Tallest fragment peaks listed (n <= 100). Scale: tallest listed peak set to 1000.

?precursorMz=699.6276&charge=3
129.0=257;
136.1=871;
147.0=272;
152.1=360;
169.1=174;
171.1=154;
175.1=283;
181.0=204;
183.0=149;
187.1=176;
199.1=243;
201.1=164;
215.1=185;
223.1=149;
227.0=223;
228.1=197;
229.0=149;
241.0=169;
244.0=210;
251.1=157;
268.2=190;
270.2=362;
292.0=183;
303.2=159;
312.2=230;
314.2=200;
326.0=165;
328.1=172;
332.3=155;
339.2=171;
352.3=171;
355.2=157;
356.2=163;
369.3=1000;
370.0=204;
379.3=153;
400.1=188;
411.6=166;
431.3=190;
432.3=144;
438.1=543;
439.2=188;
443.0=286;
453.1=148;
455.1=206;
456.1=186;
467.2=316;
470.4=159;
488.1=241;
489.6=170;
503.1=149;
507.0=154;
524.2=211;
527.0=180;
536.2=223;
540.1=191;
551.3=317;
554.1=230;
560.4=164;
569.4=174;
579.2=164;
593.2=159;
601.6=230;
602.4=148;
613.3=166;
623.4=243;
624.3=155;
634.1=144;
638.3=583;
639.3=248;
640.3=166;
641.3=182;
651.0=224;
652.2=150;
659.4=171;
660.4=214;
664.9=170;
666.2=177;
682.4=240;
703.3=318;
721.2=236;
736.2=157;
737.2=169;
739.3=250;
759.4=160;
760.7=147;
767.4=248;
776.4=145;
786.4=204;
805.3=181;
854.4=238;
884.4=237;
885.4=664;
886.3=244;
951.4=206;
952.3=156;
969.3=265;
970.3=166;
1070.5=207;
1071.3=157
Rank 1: RLS(+79.97)QSSYQDSESLS(+79.97)PPR
Reliability: tentative, 60%
Also possible: RLS(+79.97)QSSYQDSES(+79.97)LSPPR [doubtful, 25%]; RLSQS(+79.97)SYQDSESLS(+79.97)PPR [doubtful, 5%]
Taxon: Mus musculus; Neutral mass: 2095.861 Da
What each peak is for the leading candidate:
| m/z | ion |
|---|---|
| 369.3 | y3 |
| 136.1 | immonium Y |
| 885.4 | b7-NH3 |
| 638.3 | y6-H3PO4 |
| 438.1 | y4-H3PO4 |
| 270.2 | b2 |
| 551.3 | y5-H3PO4 |
| 175.1 | y1 |
| 129.0 | a1 |
| 739.3 | b6 |
| 639.3 | y6-H3PO4 iso1 |
| 886.3 | b7-NH3 iso1 |
| 721.2 | b6-H2O |
| 536.2 | y4 |
| 439.2 | y4-H3PO4 iso1 |
| 641.3 | b6-H3PO4 |
| 339.2 | b3-H3PO4 |
| 736.2 | y6 |

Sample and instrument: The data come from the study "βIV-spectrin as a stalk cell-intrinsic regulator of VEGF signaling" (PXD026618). The origin of the sample is Mus musculus. Conditions of this sample: material: endothelial cells; extract: phosphopeptide enrichment, TiO2. Source instrument: Orbitrap Fusion Lumos. Fragment m/z values are accurate only to about 0.5.